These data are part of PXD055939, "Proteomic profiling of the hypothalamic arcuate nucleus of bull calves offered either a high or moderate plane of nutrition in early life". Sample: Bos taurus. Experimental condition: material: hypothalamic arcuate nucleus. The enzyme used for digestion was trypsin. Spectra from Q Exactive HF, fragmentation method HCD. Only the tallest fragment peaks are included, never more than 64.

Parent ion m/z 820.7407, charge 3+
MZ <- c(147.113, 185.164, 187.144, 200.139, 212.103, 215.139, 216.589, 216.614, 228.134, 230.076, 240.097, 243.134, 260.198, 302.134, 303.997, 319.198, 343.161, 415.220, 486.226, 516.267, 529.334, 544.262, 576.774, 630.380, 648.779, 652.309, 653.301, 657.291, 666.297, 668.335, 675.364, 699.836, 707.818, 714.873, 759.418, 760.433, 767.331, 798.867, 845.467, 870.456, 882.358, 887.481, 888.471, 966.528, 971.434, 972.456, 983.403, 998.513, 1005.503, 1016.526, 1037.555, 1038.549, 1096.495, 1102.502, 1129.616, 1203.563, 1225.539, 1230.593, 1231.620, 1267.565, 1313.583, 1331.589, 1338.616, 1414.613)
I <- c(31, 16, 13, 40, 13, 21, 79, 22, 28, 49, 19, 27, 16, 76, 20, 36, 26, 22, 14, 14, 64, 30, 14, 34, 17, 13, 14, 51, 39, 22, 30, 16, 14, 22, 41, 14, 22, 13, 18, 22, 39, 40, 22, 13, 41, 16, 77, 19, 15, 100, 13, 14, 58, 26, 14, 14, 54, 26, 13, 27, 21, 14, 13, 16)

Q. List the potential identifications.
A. SGISHSVTSDMQTIEQETPITAK
Confidence: 0.90

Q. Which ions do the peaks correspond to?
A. y1 at 147.11 | y2-H2O at 200.14 | y3 at 319.20 | b10++ at 486.23 | y5 at 529.33 | y6 at 630.38 | b13-H2O++ at 657.29 | b13++ at 666.30 | b7 at 668.34 | y7 at 759.42 | y8-NH3 at 870.46 | y8 at 887.48 | b10 at 971.43 | y9-H2O at 998.51 | y9 at 1016.53 | y10 at 1129.62 | parent++ at 1230.59 | b13-H2O at 1313.58 | b13 at 1331.59